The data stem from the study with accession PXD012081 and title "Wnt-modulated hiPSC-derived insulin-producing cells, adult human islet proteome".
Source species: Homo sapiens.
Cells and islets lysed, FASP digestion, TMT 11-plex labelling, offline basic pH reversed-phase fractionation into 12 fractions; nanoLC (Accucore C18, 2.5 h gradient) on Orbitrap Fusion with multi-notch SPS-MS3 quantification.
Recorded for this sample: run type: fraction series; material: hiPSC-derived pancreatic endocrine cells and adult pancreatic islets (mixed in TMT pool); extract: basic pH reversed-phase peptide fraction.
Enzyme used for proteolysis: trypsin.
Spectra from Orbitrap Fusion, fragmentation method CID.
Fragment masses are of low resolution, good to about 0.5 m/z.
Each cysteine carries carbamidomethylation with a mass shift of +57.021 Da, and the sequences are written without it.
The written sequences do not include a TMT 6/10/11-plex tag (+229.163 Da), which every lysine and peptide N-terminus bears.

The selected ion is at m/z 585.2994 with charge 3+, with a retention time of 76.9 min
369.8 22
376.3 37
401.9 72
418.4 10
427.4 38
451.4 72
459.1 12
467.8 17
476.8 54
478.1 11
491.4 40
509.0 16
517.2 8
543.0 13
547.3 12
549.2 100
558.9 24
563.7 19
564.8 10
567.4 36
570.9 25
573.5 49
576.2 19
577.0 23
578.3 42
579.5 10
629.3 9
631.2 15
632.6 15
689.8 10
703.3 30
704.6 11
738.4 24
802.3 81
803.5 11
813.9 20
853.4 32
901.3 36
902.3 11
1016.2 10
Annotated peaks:
y4++: 369.8
y1: 376.3
b5++: 401.9
y5-H2O++: 418.4
y5++: 427.4
b6++: 451.4
y6-H2O++: 467.8
y6++: 476.8
y2: 491.4
b7++: 509.0
y3: 578.3
y3 isotope: 579.5
b9++: 632.6
b10++: 689.8
b4: 703.3
y4: 738.4
b5: 802.3
b5 isotope: 803.5
y5: 853.4
First choice: NDPFVVDCSDK
ID confidence: very strong
Other possibilities: none
Chemical formula: C70[13C]8H122N16[15N]2O25S | Monoisotopic mass: 1752.8758 Da | Intensity explained: 57% | Backbone bonds with an ion: 7 of 10 | Residues the ladder does not order: N1-F4